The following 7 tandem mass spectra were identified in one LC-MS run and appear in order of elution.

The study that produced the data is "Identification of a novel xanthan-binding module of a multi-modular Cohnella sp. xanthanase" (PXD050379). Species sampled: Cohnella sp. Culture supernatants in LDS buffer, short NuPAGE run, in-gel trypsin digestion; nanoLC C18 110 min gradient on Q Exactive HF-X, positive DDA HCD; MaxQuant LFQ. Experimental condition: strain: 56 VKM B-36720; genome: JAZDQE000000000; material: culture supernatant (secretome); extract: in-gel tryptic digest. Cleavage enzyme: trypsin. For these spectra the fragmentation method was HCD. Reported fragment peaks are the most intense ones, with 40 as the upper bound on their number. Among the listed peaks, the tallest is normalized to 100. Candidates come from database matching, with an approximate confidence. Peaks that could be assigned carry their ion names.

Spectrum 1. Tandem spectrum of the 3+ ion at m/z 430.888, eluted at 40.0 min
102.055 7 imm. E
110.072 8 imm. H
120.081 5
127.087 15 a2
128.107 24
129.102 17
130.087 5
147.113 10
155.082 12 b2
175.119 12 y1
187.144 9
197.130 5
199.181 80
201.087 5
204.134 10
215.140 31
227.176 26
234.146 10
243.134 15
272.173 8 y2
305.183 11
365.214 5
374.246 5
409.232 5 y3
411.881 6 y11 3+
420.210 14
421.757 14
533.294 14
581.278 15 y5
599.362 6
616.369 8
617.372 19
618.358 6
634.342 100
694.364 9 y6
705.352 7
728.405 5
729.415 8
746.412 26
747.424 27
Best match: GPAEEILGDHPR
Conf.: very likely
Observed mass: 1289.642 Da

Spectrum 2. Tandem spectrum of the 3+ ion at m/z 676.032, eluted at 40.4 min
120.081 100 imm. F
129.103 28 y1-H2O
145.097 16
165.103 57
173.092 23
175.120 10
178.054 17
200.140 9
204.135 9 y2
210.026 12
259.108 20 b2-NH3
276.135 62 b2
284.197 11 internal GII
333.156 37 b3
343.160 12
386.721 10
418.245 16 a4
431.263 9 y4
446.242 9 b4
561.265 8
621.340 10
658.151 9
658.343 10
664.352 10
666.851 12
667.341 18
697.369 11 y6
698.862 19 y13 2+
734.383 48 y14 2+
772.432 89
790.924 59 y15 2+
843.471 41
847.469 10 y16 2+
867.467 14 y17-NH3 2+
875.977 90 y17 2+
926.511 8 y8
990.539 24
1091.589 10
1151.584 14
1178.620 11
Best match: FQGIIANGGELTKHEVQGK
Conf.: near certain
Observed mass: 2025.074 Da

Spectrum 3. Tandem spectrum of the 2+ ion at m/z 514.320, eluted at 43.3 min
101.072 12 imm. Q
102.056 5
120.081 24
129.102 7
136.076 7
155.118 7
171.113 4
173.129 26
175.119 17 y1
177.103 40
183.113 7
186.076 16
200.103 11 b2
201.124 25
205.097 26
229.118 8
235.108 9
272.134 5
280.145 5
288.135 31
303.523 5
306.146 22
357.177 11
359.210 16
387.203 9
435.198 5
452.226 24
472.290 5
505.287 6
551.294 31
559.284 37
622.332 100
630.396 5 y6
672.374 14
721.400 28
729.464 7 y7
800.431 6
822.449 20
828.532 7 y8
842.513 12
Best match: AQVVLVGVSR
Conf.: very likely
Observed mass: 1026.625 Da
Looks chimeric with: GFTVAVYNR/2 at m/z 513.78, with 205.10 b2; 306.15 b3; 452.23 y3; 551.29 y4; 622.33 y5; 721.40 y6; 822.45 y7

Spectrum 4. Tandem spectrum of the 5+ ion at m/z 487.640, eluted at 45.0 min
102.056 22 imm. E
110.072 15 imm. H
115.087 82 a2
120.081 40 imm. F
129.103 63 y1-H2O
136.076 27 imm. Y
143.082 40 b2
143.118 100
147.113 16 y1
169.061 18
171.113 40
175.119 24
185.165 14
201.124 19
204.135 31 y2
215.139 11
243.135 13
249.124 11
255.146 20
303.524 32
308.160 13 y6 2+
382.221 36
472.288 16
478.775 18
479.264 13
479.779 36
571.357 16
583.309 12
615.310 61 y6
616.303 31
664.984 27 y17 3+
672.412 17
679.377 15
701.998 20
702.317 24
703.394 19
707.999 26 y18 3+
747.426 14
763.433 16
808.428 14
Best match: AAGLEFGYHNHAFEFKPAQDGK
Conf.: very likely
Observed mass: 2433.164 Da

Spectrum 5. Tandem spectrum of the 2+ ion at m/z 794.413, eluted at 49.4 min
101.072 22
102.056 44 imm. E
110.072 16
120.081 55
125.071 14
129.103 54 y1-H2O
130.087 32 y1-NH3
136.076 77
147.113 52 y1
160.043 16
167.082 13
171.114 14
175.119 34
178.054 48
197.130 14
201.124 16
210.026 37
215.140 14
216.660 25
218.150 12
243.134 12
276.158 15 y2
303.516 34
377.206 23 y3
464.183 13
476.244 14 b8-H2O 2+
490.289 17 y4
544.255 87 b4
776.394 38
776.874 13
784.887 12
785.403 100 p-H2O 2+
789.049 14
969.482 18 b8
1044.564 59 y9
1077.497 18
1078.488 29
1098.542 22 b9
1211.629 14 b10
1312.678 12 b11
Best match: [+42.0106]-MRVDPNTLELTEK
Conf.: near certain
Observed mass: 1586.811 Da

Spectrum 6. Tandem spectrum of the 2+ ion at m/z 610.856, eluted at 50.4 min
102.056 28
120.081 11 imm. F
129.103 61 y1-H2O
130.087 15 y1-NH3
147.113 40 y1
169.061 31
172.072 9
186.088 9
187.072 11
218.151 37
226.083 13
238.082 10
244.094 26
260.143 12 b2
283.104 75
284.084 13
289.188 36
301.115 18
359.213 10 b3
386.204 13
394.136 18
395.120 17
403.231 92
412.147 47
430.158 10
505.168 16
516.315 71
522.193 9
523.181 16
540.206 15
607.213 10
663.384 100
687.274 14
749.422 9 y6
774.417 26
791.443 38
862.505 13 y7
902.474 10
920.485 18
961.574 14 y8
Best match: MKVIFLQDVK
Conf.: very likely
Observed mass: 1219.697 Da

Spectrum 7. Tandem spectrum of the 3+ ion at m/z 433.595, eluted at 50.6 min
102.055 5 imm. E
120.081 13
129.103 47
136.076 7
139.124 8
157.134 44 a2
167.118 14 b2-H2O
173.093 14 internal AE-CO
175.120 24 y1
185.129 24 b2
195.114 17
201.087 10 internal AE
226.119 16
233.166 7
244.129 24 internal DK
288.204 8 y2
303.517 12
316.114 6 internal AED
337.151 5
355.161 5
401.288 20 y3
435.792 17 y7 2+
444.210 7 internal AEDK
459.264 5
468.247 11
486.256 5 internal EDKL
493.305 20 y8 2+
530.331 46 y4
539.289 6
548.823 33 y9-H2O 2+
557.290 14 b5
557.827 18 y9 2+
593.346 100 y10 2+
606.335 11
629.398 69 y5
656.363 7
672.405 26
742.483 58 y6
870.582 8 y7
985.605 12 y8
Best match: IAEDKLVELIR
Conf.: near certain
Observed mass: 1297.763 Da